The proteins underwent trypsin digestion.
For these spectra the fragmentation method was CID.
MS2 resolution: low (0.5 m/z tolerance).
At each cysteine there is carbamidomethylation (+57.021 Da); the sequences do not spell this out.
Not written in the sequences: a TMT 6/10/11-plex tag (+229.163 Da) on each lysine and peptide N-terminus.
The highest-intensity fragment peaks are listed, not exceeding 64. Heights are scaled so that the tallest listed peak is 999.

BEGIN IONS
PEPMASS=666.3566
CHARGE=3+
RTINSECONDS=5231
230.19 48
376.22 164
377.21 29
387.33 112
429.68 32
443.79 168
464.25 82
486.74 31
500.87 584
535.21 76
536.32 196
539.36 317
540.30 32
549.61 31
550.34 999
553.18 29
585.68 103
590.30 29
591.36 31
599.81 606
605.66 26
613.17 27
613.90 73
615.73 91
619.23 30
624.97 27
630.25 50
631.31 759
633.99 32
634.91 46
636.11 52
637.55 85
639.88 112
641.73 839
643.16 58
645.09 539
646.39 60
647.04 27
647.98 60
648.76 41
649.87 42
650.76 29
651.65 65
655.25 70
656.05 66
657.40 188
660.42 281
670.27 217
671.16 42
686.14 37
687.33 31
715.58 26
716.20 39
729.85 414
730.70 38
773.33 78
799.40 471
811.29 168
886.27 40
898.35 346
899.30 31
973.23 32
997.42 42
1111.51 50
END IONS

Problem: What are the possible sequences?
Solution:
1. DYQHLNVVEMYK: confident

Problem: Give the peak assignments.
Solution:
m/z 376.22: y1
m/z 377.21: y1 isotope
m/z 387.33: b4++
m/z 443.79: b5++
m/z 500.87: b6++
m/z 539.36: y2
m/z 540.30: y2 isotope
m/z 550.34: b7++
m/z 599.81: b8++
m/z 619.23: b3-NH3
m/z 660.42: precursor-H2O+++
m/z 670.27: y3
m/z 671.16: y3 isotope
m/z 729.85: b10++
m/z 773.33: b4
m/z 799.40: y4
m/z 811.29: b11++
m/z 898.35: y5
m/z 899.30: y5 isotope
m/z 1111.51: y7